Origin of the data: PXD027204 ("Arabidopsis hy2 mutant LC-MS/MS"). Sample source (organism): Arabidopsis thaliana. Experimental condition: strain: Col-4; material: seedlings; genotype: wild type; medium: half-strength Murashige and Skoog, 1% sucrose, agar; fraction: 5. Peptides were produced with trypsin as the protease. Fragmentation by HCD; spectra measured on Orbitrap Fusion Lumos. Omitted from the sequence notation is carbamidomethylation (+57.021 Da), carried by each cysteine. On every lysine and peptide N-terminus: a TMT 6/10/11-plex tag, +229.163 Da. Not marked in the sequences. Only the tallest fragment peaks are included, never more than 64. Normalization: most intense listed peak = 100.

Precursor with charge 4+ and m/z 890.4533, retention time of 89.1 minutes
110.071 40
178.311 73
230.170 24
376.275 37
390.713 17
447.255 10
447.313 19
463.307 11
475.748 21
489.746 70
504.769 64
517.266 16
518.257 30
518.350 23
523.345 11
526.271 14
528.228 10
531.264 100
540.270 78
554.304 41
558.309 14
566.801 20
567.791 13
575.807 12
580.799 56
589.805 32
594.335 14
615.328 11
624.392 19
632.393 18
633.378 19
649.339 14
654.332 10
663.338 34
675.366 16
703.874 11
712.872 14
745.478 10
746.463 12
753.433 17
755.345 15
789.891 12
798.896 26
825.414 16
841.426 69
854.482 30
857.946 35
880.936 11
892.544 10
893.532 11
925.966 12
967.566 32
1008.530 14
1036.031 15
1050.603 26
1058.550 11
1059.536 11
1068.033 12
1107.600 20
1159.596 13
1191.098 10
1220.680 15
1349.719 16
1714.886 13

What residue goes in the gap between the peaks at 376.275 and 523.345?
Difference 147.070, in line with phenylalanine (F) (residue mass 147.068).

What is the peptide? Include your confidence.
QAEGPEHTVFVGDLAPDVTDHM[+15.9949]LTETFK (confidence 0.99)

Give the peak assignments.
{"y1+": 376.28, "y2+": 523.35, "y3+": 624.39, "y4+": 753.43, "y5+": 854.48, "y6+": 967.57, "y17++": 1068.03, "y19++": 1191.10, "b3+": 558.31, "b4+": 615.33, "b6+": 841.43, "b7++": 489.75, "b8++": 540.27, "b9++": 589.81, "b10++": 663.34, "b11++": 712.87, "b13++": 798.90, "y7-CH4SO+": 1050.60, "y13-CH4SO+": 1714.89, "y13-H2O++": 880.94, "y17-CH4SO++": 1036.03, "b8-H2O++": 531.26, "b9-H2O++": 580.80, "b10-H2O++": 654.33, "b13-H2O++": 789.89, "int PDVTD": 528.23, "Imm-H": 110.07, "whole tag": 230.17}

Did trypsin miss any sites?
None.